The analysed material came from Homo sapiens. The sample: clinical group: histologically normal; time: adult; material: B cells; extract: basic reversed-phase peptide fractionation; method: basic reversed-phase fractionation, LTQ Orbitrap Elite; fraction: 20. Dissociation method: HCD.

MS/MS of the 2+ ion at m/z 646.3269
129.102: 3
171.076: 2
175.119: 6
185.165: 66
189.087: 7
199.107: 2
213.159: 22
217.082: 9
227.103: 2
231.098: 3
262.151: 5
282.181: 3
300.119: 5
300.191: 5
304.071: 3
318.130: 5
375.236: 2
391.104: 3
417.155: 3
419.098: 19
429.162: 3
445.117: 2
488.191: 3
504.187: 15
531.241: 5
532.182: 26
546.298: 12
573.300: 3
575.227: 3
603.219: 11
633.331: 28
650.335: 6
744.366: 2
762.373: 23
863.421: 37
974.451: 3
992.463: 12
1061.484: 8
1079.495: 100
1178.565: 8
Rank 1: LVSETESGNISR
Estimated confidence: 99%
PTMs: none | Elemental formula: C52H90N16O22 | Monoisotopic mass: 1290.6416 Da | Mass error: -1.8 ppm | Matched intensity: 78% | From protein: RNA cytosine C(5)-methyltransferase NSUN2 (NSUN2, Q08J23) | Protein's organism: Homo sapiens | Residues whose order the peaks leave open: G8-N9
Ions assigned:
129.102: 3 <n/a>
171.076: 2 <n/a>
175.119: 6 <y(1)>
185.165: 66 <a(2)>
189.087: 7 <int(SE-CO)>
199.107: 2 <n/a>
213.159: 22 <b(2)>
217.082: 9 <int(SE)>
227.103: 2 <n/a>
231.098: 3 <int(ET)>
262.151: 5 <y(2)>
282.181: 3 <b(3)-H2O>
300.119: 5 <int(SET-H2O)>
300.191: 5 <b(3)>
304.071: 3 <n/a>
318.130: 5 <int(SET)>
375.236: 2 <y(3)>
391.104: 3 <n/a>
417.155: 3 <n/a>
419.098: 19 <n/a>
429.162: 3 <n/a>
445.117: 2 <n/a>
488.191: 3 <n/a>
504.187: 15 <n/a>
531.241: 5 <y(10)-H2O 2+>
532.182: 26 <n/a>
546.298: 12 <y(5)>
573.300: 3 <n/a>
575.227: 3 <n/a>
603.219: 11 <n/a>
633.331: 28 <y(6)>
650.335: 6 <n/a>
744.366: 2 <y(7)-H2O>
762.373: 23 <y(7)>
863.421: 37 <y(8)>
974.451: 3 <y(9)-H2O>
992.463: 12 <y(9)>
1061.484: 8 <y(10)-H2O>
1079.495: 100 <y(10)>
1178.565: 8 <y(11)>